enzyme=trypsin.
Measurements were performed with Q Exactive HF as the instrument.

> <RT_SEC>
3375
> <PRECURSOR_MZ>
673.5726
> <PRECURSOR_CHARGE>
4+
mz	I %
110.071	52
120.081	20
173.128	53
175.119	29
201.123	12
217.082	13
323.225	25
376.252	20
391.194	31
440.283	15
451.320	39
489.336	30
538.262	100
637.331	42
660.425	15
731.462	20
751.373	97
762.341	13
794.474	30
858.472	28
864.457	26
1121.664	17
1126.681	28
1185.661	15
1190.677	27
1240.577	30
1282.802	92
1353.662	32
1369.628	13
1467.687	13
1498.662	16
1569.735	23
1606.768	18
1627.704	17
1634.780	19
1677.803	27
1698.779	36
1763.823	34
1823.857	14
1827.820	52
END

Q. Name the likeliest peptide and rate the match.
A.
1. [TMTpro]-TVM[Oxidation]AHGC[Carbamidomethyl]YLSEEELNVFSER (prob. 0.99)

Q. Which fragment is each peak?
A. immonium H 110.07; immonium F 120.08; LS-CO internal 173.13; y1 175.12; LS internal 201.12; SE internal 217.08; y3 391.19; y4 538.26; y5 637.33; y6 751.37; y7 864.46; b8 1240.58; b9 1353.66; b11 1569.74; b12-CH4SO 1634.78; b12 1698.78; b13-CH4SO 1763.82; b13 1827.82

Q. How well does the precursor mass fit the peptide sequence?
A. The calculated m/z equals 673.5733; accordingly, the error equals -1.0 ppm.

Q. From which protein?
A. Guanine deaminase (Gda, Q9WTT6), residues 275 to 294.